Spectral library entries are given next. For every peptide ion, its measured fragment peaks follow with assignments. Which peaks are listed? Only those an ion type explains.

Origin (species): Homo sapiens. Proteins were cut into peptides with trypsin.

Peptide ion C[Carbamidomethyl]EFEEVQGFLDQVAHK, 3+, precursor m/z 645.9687
249.124 97 int(EF-28)
259.092 106 int(EE)
262.087 335 a2
266.163 111 y2-18
277.116 170 int(EF)
284.170 130 y2
290.082 121 b2
355.211 293 y3
357.174 97 int(EVQ)
406.159 239 int(EFE)
437.151 435 b3
454.282 95 y4
566.191 273 b4
582.335 500 y5
621.333 88 y11(2+)
667.238 113 a5
677.220 75 b5-18
677.346 119 y12-17(2+)
695.233 562 b5
697.366 690 y6
794.300 148 b6
810.445 986 y7
814.910 91 y14-18(2+)
957.515 95 y8
979.379 142 b8
996.525 102 y9-18
1014.536 999 y9
1125.579 229 y10-17
1142.590 165 y10
1241.670 100 y11
Est. probability: 99%

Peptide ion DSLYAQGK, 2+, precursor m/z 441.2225
204.132 41 y2
235.107 41 int(YA)
275.136 46 y5-17(2+)
298.144 148 b3-18
314.182 113 y3-18
315.167 134 y3-17
332.196 165 y3
403.231 581 y4
549.268 73 y5-17
566.295 999 y5
679.377 283 y6
Est. probability: 99%

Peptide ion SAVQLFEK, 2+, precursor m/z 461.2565
228.133 193 int(VQ)
242.149 79 int(QL)
258.145 105 b3
276.154 70 y2
277.117 76 int(FE)
323.687 99 y5-18(2+)
341.218 90 int(VQL)
373.214 99 y6-18(2+)
423.227 530 y3
536.309 999 y4
629.323 74 b6-17
646.349 537 b6
647.342 699 y5-17
664.366 766 y5
758.364 100 b7-17
763.438 775 y6
Est. probability: 98%